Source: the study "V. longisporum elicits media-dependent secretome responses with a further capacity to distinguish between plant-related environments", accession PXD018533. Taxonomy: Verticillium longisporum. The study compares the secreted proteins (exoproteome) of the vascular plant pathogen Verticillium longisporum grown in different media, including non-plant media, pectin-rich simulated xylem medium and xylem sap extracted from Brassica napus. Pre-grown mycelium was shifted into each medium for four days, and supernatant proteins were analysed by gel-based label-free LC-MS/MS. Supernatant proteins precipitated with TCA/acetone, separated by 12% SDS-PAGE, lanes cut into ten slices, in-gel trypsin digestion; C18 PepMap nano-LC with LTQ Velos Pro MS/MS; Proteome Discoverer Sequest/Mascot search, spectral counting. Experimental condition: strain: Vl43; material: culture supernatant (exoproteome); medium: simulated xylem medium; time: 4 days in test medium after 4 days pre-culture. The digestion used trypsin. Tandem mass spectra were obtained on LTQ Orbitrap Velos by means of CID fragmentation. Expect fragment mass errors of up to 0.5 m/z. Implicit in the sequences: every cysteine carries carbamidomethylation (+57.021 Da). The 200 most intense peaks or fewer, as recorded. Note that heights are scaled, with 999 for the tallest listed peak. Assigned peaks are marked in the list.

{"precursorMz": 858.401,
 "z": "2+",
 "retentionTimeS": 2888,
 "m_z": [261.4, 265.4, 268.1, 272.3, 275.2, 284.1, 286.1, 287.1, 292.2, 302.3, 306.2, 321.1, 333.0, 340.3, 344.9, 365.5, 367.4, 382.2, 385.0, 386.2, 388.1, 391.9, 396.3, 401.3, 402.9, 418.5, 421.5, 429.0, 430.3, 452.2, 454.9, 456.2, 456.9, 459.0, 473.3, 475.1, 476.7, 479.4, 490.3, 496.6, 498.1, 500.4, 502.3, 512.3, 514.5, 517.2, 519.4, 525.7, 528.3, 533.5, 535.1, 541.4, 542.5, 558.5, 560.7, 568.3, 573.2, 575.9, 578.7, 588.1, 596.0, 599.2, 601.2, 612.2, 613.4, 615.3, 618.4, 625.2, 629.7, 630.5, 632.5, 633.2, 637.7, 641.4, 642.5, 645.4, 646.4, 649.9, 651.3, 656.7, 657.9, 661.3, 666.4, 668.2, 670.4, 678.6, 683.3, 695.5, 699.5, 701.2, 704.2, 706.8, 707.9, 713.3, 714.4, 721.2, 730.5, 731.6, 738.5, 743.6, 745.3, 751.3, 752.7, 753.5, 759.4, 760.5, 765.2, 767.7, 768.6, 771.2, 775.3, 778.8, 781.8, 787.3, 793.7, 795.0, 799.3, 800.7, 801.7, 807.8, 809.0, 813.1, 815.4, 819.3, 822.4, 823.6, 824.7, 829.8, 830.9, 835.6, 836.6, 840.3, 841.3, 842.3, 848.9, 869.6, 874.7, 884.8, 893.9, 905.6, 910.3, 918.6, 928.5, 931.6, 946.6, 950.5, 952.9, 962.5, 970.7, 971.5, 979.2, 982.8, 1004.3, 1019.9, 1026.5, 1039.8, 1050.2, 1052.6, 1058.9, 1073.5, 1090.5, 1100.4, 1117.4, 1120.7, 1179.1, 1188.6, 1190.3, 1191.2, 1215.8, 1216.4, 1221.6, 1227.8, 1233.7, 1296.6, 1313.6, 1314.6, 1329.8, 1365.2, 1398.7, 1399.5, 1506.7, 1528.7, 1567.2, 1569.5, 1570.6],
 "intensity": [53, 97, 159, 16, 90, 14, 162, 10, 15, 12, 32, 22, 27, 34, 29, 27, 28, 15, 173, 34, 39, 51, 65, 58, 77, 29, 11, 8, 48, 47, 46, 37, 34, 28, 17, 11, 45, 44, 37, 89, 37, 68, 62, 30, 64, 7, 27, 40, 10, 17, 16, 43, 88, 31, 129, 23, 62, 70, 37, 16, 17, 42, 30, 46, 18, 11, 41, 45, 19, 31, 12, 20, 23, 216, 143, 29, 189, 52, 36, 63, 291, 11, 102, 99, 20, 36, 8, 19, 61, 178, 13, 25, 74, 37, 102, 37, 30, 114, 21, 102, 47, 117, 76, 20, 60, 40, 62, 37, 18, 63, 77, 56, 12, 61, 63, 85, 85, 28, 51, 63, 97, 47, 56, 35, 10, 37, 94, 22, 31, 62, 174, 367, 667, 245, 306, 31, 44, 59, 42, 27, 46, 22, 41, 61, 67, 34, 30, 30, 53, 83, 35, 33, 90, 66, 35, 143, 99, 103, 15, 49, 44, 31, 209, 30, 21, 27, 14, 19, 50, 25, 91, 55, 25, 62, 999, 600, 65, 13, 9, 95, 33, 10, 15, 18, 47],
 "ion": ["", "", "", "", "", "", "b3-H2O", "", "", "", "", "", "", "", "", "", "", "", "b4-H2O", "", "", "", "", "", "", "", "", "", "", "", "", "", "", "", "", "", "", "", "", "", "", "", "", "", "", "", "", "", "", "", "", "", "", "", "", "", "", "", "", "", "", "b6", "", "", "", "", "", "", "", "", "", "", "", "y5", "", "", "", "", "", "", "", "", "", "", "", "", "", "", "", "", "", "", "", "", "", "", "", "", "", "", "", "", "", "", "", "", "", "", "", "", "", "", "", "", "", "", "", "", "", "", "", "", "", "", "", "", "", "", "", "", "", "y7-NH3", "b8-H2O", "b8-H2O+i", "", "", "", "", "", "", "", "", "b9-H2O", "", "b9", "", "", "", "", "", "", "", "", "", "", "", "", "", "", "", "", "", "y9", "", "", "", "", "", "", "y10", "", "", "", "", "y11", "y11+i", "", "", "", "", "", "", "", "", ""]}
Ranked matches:
1. DTSVPVFLSEYGCNK - 0.99
Mods: only the fixed ones | Explained intensity: 30% | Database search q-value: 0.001 | Order taken from the database: D1-V4, F7-S9, Y11-K15